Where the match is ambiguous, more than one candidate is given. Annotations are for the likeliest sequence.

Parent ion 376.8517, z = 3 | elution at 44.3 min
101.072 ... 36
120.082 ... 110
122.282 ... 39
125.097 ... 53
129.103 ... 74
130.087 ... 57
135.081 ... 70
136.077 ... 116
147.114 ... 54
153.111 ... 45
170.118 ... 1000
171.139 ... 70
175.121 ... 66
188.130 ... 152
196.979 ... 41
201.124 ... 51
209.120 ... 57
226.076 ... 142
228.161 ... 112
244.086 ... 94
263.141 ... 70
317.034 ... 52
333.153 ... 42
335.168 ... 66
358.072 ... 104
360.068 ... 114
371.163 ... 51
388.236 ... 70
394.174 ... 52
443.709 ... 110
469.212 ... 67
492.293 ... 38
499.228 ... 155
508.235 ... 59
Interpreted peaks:
175.121 y1
388.236 y4
394.174 y7++
443.709 y8++
508.235 y9++
499.228 y9-H2O++
120.082 F immonium
Candidate: LEVFVDGGVR and a calcium ion in place of two protons (+37.947 Da), position not fixed by the fragments
Match confidence: 90%
Measured neutral mass: 1127.533 Da

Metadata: The sample material stems from Saccharomyces cerevisiae. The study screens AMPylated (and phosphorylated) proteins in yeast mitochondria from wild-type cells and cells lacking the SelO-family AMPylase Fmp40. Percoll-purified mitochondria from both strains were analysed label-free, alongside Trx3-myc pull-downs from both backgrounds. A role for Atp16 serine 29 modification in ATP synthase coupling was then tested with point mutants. The digesting enzyme was trypsin. Fragmentation technique: HCD.